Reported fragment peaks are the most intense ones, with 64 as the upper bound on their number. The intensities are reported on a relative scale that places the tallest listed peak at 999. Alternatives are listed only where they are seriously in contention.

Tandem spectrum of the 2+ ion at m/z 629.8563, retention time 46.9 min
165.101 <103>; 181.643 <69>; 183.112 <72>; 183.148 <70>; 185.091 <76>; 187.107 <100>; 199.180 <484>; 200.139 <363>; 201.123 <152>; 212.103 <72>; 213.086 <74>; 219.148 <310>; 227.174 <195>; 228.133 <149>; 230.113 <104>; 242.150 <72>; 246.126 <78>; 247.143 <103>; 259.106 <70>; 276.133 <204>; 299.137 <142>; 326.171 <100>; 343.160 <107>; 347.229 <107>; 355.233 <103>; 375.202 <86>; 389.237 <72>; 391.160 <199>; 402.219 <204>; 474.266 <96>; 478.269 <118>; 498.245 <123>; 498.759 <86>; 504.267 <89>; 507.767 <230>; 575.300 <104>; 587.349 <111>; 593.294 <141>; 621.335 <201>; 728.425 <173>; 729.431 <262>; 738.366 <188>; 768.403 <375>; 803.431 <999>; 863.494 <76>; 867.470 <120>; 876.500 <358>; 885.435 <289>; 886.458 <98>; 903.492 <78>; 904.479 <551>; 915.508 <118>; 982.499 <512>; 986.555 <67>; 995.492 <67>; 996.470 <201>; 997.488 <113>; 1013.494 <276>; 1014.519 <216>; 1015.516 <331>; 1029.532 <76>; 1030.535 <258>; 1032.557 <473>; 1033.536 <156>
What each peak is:
- y7+, 803.431
- y8+, 904.479
- a2+, 199.180
- y9-NH3+, 1015.516
- y9-H2O++, 507.767
- y9-H2O+, 1014.519
- y7++, 402.219
- b2+, 227.174
- int SL, 201.123
- y5+, 593.294
- y4+, 478.269
- y3+, 347.229
- int QT, 230.113
- b3+, 355.233
- int PID, 326.171
- int QT-H2O, 212.103
- int SL-H2O, 183.112
- int LQ, 242.150
What it could be:
- LLQTPIDMSLK 99%
Calculated mass: 1257.7003 Da
Precursor mass error: -1.8 ppm
Explained intensity: 36%
Cleavages seen: 6 of 10
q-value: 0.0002
From protein: Pyruvate decarboxylase isozyme 1 (PDC1, P06169)
Species: Saccharomyces cerevisiae
Neutral mass: 1257.698 Da

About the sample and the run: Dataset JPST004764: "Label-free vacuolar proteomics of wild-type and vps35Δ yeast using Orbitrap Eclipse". The specimen is from Saccharomyces cerevisiae. The sample: strain: BY4741; material: isolated vacuoles; genotype: vps35 deletion; time: stationary phase. Proteolysis was carried out with trypsin. The instrument was Orbitrap Eclipse, and the fragmentation method was HCD.